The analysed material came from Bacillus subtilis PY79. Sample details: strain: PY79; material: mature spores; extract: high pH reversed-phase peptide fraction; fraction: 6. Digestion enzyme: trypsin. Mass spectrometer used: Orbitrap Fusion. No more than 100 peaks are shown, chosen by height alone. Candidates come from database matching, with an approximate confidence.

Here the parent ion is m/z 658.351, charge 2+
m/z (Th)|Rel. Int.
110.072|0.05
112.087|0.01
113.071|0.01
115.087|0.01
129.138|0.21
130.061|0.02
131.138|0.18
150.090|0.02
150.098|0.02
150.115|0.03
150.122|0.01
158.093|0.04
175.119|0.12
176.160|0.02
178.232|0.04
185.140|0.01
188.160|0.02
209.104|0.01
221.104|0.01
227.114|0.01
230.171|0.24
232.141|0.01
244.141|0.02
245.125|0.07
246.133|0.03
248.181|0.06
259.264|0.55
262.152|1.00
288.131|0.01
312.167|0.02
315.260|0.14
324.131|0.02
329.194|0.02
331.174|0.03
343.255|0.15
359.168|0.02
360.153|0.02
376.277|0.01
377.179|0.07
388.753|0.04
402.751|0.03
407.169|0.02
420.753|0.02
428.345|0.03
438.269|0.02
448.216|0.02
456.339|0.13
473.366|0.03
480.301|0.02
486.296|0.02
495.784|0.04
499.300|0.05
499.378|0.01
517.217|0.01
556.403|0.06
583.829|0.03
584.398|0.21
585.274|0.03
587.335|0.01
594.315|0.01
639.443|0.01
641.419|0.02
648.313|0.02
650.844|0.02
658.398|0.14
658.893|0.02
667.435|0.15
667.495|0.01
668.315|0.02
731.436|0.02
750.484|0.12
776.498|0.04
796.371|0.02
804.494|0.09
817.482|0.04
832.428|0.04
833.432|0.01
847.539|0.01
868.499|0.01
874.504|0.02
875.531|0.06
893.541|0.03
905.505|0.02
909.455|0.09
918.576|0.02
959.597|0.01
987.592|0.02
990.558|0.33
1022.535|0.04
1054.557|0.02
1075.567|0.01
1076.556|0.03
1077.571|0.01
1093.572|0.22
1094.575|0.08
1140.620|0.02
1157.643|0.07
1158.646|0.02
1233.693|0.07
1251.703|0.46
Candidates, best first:
1) (+229.16)-ILQM(+15.99)HAN(+0.98)SR: 0.99
Modifications: a TMT 6/10/11-plex tag on the N-terminus, oxidation on M4 and deamidation on N7
Calculated mass: 1314.6917 Da
Intensity explained: 55%
Cleavages seen: 8 of 8
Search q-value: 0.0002
Protein: Elongation factor G (fusA, P80868)
Taxon: Bacillus subtilis
Precursor neutral mass: 1314.687 Da
Residues the ladder does not order: none
Annotation: y(1) (175.119); y(2) (262.152); y(3) (377.179); y(4) (448.216); y(5) (585.274); b(1) (343.255); b(2) (456.339); b(3) (584.398); b(4) (731.436); b(5) (868.499); b(7) (1054.557); y(1)-NH3 (158.093); y(2)-H2O (244.141); y(2)-NH3 (245.125); y(3)-H2O (359.168); y(3)-NH3 (360.153); y(6)-CH4SO (668.315); y(7)-CH4SO (796.371); y(8)-CH4SO (909.455); b(4)-CH4SO (667.435); b(5)-CH4SO (804.494); b(6)-CH4SO (875.531); b(7)-CH4SO (990.558); a(1) (315.260); a(2) (428.345); a(3) (556.403); int HAN(+0.98) (324.131); imm H (110.072); imm R-NH3 (112.087); whole tag (230.171); tag reporter (129.138); tag reporter (131.138)